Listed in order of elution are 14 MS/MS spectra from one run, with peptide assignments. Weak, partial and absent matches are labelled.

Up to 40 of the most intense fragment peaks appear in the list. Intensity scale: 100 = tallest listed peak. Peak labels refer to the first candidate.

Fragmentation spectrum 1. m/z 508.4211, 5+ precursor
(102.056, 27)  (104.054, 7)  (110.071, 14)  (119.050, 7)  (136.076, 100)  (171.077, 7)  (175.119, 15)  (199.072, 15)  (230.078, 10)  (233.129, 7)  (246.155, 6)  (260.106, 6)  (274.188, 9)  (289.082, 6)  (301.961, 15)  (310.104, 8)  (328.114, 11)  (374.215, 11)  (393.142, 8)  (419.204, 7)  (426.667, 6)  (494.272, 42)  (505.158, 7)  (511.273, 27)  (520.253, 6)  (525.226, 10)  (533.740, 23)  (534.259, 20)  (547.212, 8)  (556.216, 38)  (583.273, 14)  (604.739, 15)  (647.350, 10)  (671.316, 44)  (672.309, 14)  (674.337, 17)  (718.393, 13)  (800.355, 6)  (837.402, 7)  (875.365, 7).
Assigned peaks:
- 175.12: y1
- 246.16: y2
- 374.22: y3
- 511.27: y4
- 674.34: y5
- 837.40: y6
- 419.20: y6++
- 533.74: y8++
- 583.27: y9++
- 260.11: b2
- 556.22: b10++
- 604.74: b11++
- 525.23: y8-NH3++
- 547.21: b10-H2O++
- 230.08: int ND
- 393.14: int NDY
- 104.05: imm(M)
- 110.07: imm(H)
- 136.08: imm(Y)
Best hit: MQHSNSHSSDPYVNDYYHQAR as its M+2 isotope
Match probability: 99%
Chemical formula: C107H150N34O37S
Theoretical neutral mass: 2535.0622 Da
Bonds covered: 11 of 20

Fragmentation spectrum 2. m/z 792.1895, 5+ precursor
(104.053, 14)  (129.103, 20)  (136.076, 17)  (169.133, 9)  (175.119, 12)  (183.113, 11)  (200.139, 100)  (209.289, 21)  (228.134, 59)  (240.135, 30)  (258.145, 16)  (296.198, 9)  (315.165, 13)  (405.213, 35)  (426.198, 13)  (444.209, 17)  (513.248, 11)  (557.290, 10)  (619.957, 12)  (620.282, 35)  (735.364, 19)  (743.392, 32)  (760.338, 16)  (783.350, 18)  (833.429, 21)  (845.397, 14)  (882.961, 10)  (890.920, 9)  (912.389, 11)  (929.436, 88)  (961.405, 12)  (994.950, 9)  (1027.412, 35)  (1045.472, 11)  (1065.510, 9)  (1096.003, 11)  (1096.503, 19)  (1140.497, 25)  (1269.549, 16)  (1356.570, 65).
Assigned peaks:
- 760.34: y6
- 513.25: y8++
- 1140.50: y9
- 1269.55: y10
- 845.40: y14++
- 929.44: y16++
- 619.96: y16+++
- 994.95: y17++
- 1045.47: y18++
- 1096.00: y19++
- 258.15: b2
- 405.21: b3
- 735.36: b14++
- 833.43: b16++
- 882.96: b17++
- 129.10: y1-H2O
- 240.14: b2-H2O
- 296.20: int VPV
- 315.17: int GEK
- 104.05: imm(M)
- 1096.50: y19++ iso1
Best hit: EKFPLGEKPGGDDVPVVTTMPAPHSVEDHKPEEEEK as its M+2 isotope
Match probability: 90%
Chemical formula: C173H268N44O60S
Theoretical neutral mass: 3953.8993 Da
Bonds covered: 13 of 35

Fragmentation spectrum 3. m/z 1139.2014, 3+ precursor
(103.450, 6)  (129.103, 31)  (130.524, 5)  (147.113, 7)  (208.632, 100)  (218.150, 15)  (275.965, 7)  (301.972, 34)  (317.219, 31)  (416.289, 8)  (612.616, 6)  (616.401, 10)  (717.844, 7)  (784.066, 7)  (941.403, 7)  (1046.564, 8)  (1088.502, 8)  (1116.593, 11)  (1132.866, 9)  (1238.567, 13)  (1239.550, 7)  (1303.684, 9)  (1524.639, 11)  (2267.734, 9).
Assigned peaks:
- 147.11: y1
- 218.15: y2
- 317.22: y3
- 416.29: y4
- 616.40: y6
- 1116.59: y11
- 1088.50: y21++
- 1238.57: b12
- 1524.64: b15
- 129.10: y1-H2O
- 1132.87: precursor-NH3+++
Best hit: KLGSSYLSGDDDNGDTKQDDSVANAEDSLVVAK as its M+2 isotope
Match probability: 80%
Not ruled out: KLGSSYLSGDDDN[+0.9840]GDTKQDDSVANAEDSLVVAK as its M+1 isotope (prob. 5%); something else (prob. 15%)
Protein's organism: Arabidopsis thaliana

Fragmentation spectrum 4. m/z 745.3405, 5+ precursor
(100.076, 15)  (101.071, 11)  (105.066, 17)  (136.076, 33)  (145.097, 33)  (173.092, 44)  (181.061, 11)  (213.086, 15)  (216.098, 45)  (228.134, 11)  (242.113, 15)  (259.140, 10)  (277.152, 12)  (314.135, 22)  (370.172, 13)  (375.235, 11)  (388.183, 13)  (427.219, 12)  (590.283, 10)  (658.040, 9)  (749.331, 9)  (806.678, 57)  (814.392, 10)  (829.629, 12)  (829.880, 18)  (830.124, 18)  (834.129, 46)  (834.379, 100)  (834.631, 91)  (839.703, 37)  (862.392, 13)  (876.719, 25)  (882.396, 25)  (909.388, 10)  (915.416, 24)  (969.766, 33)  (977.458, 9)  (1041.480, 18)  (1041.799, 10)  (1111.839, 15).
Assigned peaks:
- 375.24: y3
- 909.39: y14++
- 749.33: y18+++
- 806.68: y20+++
- 839.70: y21+++
- 882.40: y22+++
- 915.42: y23+++
- 969.77: y24+++
- 1111.84: y28+++
- 173.09: b2
- 388.18: b4
- 814.39: b8
- 977.46: b9
- 242.11: b3-H2O
- 370.17: b4-H2O
- 145.10: a2
- 213.09: int PD
- 216.10: int SQ
- 228.13: int VQ
- 314.14: int PDT
- 427.22: int PDTI
- 590.28: int PDTIY
- 101.07: imm(Q)
- 136.08: imm(Y)
Best hit: ATSQPDTIYVQVGDANKDHSC[+57.0215]WERPEDMDTVR as its M+2 isotope
Match probability: 80%
Not ruled out: ATSQPDTIYVQVGDAN[+0.9840]KDHSC[+57.0215]WERPEDMDTVR as its M+1 isotope (prob. 5%)

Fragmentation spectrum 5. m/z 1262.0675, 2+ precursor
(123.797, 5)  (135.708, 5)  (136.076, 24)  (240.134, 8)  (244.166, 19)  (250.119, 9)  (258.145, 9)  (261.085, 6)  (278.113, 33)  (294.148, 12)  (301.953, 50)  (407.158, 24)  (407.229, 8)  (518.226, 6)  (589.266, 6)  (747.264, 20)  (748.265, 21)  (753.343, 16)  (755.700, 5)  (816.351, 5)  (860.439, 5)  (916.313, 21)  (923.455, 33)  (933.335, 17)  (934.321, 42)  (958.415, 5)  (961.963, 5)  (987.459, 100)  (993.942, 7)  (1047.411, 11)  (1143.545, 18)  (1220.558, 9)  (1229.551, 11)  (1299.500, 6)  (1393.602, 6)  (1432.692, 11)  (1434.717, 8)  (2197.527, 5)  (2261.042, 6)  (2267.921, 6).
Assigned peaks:
- 294.15: y2
- 407.23: y3
- 753.34: y7
- 987.46: y9
- 1143.55: y11
- 258.15: b3
- 923.46: y9-CH4SO
- 240.13: b3-H2O
- 518.23: b5-H2O
- 589.27: b6-H2O
- 407.16: int YDAG
- 136.08: imm(Y)
Best hit: GSIYDAGSTFESYGVPHGSSDLM[+15.9949]K as its M+2 isotope
Match probability: 90%
Chemical formula: C109H161N27O40S
Theoretical neutral mass: 2520.1115 Da
Bonds covered: 6 of 23
Protein's organism: Arabidopsis thaliana

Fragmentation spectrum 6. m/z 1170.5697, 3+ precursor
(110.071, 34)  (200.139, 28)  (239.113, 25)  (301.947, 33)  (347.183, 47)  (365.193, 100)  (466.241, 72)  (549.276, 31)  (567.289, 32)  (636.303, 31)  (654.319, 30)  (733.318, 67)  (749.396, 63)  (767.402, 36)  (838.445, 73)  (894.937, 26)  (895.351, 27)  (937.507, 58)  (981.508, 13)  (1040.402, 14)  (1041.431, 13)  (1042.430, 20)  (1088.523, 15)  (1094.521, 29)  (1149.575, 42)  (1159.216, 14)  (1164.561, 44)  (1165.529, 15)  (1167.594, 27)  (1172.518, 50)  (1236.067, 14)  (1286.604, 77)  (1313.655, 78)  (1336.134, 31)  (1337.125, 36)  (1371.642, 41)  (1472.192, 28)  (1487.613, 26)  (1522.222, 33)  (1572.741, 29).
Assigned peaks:
- 981.51: y9
- 1236.07: y22++
- 1286.60: y23++
- 1336.13: y24++
- 1371.64: y25++
- 1522.22: y28++
- 1572.74: y29++
- 1094.52: y30+++
- 365.19: b3
- 466.24: b4
- 567.29: b5
- 654.32: b6
- 767.40: b7
- 838.45: b8
- 937.51: b9
- 1167.59: b11
- 347.18: b3-H2O
- 549.28: b5-H2O
- 636.30: b6-H2O
- 749.40: b7-H2O
- 1149.58: b11-H2O
- 200.14: a2
- 1164.56: precursor-NH3+++
- 239.11: int HT
- 110.07: imm(H)
Best hit: NIHTTSLAVTEPEVNDEFTGDKEAYMASVLAR as its M+1 isotope
Match probability: 90%
Chemical formula: C151H238N40O54S
Theoretical neutral mass: 3507.6828 Da
Bonds covered: 11 of 31
Protein's organism: Arabidopsis thaliana

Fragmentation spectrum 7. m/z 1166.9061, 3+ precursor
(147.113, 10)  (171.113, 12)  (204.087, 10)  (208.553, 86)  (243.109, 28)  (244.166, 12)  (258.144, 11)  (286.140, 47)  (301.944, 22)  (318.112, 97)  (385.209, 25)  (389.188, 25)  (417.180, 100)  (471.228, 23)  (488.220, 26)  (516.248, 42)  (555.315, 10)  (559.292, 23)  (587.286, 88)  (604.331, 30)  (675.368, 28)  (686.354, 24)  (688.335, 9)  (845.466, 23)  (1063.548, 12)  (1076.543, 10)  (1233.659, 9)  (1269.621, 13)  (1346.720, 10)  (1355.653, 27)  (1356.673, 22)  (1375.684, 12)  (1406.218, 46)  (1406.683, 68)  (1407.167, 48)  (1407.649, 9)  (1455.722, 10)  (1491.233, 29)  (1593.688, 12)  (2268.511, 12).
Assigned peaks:
- 147.11: y1
- 604.33: y6
- 675.37: y7
- 845.47: y9
- 1063.55: y11
- 1233.66: y13
- 1346.72: y14
- 1269.62: y26++
- 1355.65: y28++
- 1455.72: y30++
- 1491.23: y31++
- 318.11: b3
- 417.18: b4
- 516.25: b5
- 587.29: b6
- 686.35: b7
- 389.19: a4
- 559.29: a6
- 171.11: int VA
- 258.14: int VTG
- 286.14: int GEV
- 385.21: int GEVV
Best hit: MGEVVAVTGDGTNDAPALHEADIGLAM[+15.9949]GIAGTEVAK as its M+2 isotope
Match probability: 90%
Chemical formula: C147H242N40O54S2
Theoretical neutral mass: 3495.6861 Da
Bonds covered: 14 of 35

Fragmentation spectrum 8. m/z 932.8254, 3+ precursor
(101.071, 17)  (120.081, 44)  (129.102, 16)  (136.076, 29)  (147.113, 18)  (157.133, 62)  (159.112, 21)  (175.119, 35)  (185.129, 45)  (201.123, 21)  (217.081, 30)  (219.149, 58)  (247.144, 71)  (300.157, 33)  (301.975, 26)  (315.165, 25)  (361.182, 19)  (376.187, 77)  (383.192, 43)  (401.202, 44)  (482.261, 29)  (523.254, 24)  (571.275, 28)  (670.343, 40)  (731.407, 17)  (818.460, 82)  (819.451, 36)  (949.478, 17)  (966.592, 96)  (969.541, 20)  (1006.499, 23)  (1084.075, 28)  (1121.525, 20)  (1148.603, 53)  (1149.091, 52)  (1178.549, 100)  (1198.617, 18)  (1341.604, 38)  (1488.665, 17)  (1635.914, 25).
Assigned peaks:
- 175.12: y1
- 966.59: y8
- 1635.91: y14
- 818.46: y14++
- 1084.08: y19++
- 1148.60: y20++
- 185.13: b2
- 300.16: b3
- 401.20: b4
- 383.19: b4-H2O
- 482.26: b5-H2O
- 157.13: a2
- 201.12: int TV
- 217.08: int DT
- 571.28: int PTDEK
- 670.34: int PTDEKV
- 120.08: imm(F)
Best hit: ALDTVEDDTSIPTDEKVPILIAFHR as its M+1 isotope
Match probability: 90%
Chemical formula: C124H199N31O42
Theoretical neutral mass: 2794.4389 Da
Bonds covered: 8 of 24

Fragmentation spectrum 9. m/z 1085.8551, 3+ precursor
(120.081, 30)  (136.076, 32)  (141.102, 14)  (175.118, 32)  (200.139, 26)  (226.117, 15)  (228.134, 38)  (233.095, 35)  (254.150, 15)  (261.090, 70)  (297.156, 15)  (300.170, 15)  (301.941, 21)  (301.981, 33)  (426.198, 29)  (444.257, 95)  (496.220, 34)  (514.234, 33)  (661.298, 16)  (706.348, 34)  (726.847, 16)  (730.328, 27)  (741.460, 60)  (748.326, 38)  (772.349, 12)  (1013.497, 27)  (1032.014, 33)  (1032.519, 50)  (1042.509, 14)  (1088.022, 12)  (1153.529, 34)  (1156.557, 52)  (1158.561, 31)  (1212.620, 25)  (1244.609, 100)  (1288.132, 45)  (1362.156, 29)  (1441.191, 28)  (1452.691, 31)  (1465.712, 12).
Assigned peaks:
- 175.12: y1
- 741.46: y7
- 1032.01: y18++
- 1244.61: y22++
- 1288.13: y23++
- 261.09: b2
- 1088.02: y19-NH3++
- 514.23: b5-H2O
- 661.30: b6-H2O
- 748.33: b7-H2O
- 233.10: a2
- 226.12: int PQ
- 297.16: int PQA
- 426.20: int PQAE
- 120.08: imm(F)
- 136.08: imm(Y)
- 1032.52: y18++ iso1
Best hit: EMLGTFSPQAEPYTHVM[+15.9949]FEETAPSGLLVR as its M+2 isotope
Match probability: 90%
Chemical formula: C145H221N35O46S2
Theoretical neutral mass: 3252.5471 Da
Bonds covered: 6 of 28
Protein's organism: Arabidopsis thaliana

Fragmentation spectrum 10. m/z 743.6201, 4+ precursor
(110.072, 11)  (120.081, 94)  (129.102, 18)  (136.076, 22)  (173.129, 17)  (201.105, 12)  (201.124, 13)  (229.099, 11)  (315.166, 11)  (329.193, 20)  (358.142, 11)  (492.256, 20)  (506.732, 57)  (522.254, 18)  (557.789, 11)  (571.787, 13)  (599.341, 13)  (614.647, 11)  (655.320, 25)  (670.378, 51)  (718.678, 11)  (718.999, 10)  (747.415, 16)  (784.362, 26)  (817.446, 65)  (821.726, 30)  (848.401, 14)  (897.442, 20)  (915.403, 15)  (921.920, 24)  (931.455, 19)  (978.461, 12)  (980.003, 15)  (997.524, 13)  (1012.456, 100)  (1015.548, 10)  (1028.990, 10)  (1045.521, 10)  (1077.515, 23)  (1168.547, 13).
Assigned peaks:
- 329.19: y3
- 492.26: y4
- 655.32: y5
- 784.36: y6
- 915.40: y7
- 1012.46: y8
- 506.73: y8++
- 1168.55: y10
- 848.40: y14++
- 921.92: y15++
- 978.46: y16++
- 1028.99: y17++
- 1077.52: y18++
- 718.68: y18+++
- 599.34: b5
- 670.38: b6
- 817.45: b7
- 1015.55: b9
- 980.00: b17++
- 201.11: int PM-CO
- 229.10: int PM
- 358.14: int PME
- 110.07: imm(H)
- 120.08: imm(F)
- 136.08: imm(Y)
Best hit: KIEIDAFPTLM[+15.9949]LYNHGVPMEYYGPR as its M+1 isotope
Match probability: 99%
Chemical formula: C137H204N32O38S2
Theoretical neutral mass: 2969.4456 Da
Bonds covered: 14 of 24

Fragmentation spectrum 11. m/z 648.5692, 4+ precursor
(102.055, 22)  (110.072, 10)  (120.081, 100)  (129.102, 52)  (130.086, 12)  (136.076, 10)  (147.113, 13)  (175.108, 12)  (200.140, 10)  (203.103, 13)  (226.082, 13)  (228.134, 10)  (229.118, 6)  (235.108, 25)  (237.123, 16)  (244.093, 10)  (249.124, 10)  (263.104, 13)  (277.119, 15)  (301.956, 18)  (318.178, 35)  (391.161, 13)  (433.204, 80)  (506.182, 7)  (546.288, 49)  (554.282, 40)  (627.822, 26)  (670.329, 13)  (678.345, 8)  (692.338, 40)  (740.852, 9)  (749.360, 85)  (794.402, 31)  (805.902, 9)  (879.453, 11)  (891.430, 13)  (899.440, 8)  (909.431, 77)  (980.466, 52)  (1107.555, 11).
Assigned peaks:
- 147.11: y1
- 318.18: y3
- 433.20: y4
- 546.29: y5
- 794.40: y7
- 909.43: y8
- 980.47: y9
- 203.10: b2
- 879.45: b8
- 1107.56: b10
- 554.28: b10++
- 627.82: b11++
- 692.34: b12++
- 749.36: b13++
- 805.90: b14++
- 129.10: y1-H2O
- 130.09: y1-NH3
- 740.85: b13-NH3++
- 175.11: a2
- 200.14: int NI-CO
- 226.08: int EN-H2O
- 228.13: int NI
- 229.12: int ID
- 235.11: int DF-CO
- 244.09: int EN
- 249.12: int FT
- 263.10: int DF
- 277.12: int FE
- 391.16: int FEN
- 102.06: imm(E)
- 110.07: imm(H)
- 120.08: imm(F)
Best hit: TTKPHAGWIDFENIADFTLN[+0.9840]GNK as its M+1 isotope
Match probability: 90%
Chemical formula: C117H172N30O37
Theoretical neutral mass: 2589.2500 Da
Bonds covered: 13 of 22

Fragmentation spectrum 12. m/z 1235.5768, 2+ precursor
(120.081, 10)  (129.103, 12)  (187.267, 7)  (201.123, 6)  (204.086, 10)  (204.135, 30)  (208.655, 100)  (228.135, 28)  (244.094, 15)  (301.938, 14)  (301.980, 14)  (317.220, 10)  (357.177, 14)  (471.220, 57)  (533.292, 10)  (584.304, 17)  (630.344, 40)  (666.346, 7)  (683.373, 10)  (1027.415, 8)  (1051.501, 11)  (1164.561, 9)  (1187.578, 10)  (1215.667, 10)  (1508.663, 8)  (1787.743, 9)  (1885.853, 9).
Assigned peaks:
- 204.14: y2
- 317.22: y3
- 533.29: y5
- 630.34: y6
- 1051.50: y10
- 1164.56: y11
- 1508.66: y14
- 1885.85: y17
- 228.14: b2
- 471.22: b4
- 584.30: b5
- 683.37: b6
- 129.10: y1-H2O
- 666.35: b6-NH3
- 244.09: int NE
- 357.18: int LNE
- 120.08: imm(F)
Best hit: NLNEIVFMDNDLGGC[+57.0215]FPSEIGK as its M+1 isotope
Match probability: 98%
Chemical formula: C107H165N27O36S2
Theoretical neutral mass: 2468.1352 Da
Bonds covered: 11 of 21

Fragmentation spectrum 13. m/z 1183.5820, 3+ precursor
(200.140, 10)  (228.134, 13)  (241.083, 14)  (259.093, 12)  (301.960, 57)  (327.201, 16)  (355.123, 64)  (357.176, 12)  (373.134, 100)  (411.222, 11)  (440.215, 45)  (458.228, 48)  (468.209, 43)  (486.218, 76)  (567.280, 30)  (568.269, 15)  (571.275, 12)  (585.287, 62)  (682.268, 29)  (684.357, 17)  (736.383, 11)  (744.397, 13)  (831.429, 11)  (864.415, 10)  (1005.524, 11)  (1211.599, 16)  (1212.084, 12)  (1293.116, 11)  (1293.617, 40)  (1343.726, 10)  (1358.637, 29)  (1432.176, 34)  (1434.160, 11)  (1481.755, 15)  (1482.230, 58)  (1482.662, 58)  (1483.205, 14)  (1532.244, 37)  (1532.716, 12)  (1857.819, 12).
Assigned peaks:
- 744.40: y14++
- 1211.60: y22++
- 1293.12: y23++
- 1358.64: y24++
- 1432.18: y25++
- 259.09: b2
- 373.13: b3
- 486.22: b4
- 585.29: b5
- 684.36: b6
- 831.43: b7
- 241.08: b2-H2O
- 355.12: b3-H2O
- 468.21: b4-H2O
- 567.28: b5-H2O
- 568.27: b5-NH3
- 200.14: int NI-CO
- 228.13: int NI
- 327.20: int NIV
- 357.18: int ENI
- 1293.62: y23++ iso1
Best hit: EENIVVFMYDDIANNYENPRPGTIINSPHGK as its M+2 isotope
Match probability: 90%
Chemical formula: C156H236N42O51S
Theoretical neutral mass: 3545.6885 Da
Bonds covered: 9 of 30

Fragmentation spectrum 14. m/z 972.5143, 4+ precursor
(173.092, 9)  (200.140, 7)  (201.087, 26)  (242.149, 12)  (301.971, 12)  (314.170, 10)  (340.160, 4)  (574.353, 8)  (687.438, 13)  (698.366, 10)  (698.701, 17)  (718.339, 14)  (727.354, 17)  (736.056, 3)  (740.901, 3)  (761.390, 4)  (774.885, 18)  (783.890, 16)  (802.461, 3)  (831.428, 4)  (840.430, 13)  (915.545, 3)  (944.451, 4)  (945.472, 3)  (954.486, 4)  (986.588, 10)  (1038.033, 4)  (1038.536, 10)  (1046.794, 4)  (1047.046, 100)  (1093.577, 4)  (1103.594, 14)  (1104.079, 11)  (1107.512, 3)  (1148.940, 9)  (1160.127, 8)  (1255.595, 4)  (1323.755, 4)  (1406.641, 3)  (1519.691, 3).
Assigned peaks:
- 574.35: y6
- 687.44: y7
- 802.46: y8
- 915.55: y9
- 986.59: y10
- 1323.76: y13
- 1047.05: y20++
- 698.37: y20+++
- 1103.59: y21++
- 736.06: y21+++
- 1160.13: y22++
- 201.09: b2
- 314.17: b3
- 1255.60: b11
- 727.35: b13++
- 783.89: b14++
- 840.43: b15++
- 1038.03: y20-H2O++
- 1038.54: y20-NH3++
- 718.34: b13-H2O++
- 774.89: b14-H2O++
- 831.43: b15-H2O++
- 173.09: a2
- 242.15: int IQ
- 340.16: int PNQ
- 698.70: y20+++ iso1
Best hit: AEIQGNLEERDPTILLPNQSDDISHLALDIGGSLIK as its M+2 isotope
Match probability: 90%
Chemical formula: C168H278N46O59
Theoretical neutral mass: 3884.0167 Da
Bonds covered: 13 of 35

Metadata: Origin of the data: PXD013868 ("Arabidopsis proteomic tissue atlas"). Sample organism: Arabidopsis thaliana. Atlas of the proteome and phosphoproteome of 30 tissues of Arabidopsis thaliana Col-0, with protein complex profiling by size-exclusion chromatography in leaf, flower and root, and a seed protein chase experiment with cycloheximide or MG132 over 8 to 24 h. Each sample was deeply fractionated offline, so runs are fractions of samples. Enzyme: trypsin. MS/MS on Q Exactive HF, fragmentation by HCD.